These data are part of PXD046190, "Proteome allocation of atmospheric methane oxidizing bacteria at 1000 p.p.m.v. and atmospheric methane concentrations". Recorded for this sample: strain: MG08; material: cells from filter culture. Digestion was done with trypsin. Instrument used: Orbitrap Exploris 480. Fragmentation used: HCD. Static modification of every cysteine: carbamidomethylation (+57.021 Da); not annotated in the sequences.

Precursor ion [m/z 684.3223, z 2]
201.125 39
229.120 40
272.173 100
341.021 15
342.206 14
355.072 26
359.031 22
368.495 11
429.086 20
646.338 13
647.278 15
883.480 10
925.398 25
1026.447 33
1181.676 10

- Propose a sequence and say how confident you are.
  DLLTFMMEDPR (99%)

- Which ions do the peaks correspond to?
  a2 201.125, b2 229.120, y2 272.173, b3 342.206, y7 925.398, y8 1026.447

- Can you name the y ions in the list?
  y2, y7 and y8.

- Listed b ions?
  b2 and b3.